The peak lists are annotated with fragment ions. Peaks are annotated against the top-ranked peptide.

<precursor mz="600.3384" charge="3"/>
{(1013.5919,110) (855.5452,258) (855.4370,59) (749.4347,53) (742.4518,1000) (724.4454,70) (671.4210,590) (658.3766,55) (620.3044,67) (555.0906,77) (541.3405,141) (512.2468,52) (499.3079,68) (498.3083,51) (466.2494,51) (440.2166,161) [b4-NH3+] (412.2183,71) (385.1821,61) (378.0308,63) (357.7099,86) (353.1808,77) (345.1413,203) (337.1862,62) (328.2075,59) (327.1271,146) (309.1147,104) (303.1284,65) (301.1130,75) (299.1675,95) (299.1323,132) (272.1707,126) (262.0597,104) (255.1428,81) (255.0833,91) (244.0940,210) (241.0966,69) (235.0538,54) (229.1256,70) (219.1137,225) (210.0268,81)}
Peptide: LNTQTKSSGNVLAAAPVK
Posterior probability: 60%

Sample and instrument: The sample was obtained from Saccharomyces cerevisiae. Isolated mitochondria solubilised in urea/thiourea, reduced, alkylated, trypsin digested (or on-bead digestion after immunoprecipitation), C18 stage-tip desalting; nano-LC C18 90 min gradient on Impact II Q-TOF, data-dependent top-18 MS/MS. Sample conditions: material: mitochondria. Protease: trypsin. Source instrument: impact II. Processing: isotope clusters collapsed and converted to charge 1; other peaks left as measured.